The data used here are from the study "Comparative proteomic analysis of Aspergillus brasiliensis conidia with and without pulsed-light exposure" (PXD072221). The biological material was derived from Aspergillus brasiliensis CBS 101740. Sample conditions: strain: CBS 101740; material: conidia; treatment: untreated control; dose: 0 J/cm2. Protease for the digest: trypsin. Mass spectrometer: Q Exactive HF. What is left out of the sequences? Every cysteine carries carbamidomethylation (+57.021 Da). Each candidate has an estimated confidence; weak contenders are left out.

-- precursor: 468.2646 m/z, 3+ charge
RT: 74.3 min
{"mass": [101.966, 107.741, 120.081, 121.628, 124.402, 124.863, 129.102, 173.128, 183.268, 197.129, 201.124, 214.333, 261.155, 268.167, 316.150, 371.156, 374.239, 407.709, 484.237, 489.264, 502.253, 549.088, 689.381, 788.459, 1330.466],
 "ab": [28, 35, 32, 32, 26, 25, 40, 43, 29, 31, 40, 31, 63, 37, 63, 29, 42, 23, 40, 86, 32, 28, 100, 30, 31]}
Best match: SELTALVSIDLNK
Confidence: strong, 95%
Modified residues: none
Calculated monoisotopic mass: 1401.7715 Da
Precursor mass error: +0.3 ppm
Cleavages seen: 6 of 12
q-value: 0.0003
Taxon: Aspergillus brasiliensis
Residues whose order the peaks leave open: S1-A5, S8-I9, N12-K13
Annotated peaks:
y6	689.381
y4	489.264
y2	261.155
internal SID	316.150
y3	374.239
y1-H2O	129.102
b5-H2O	484.237
b5	502.253
y7	788.459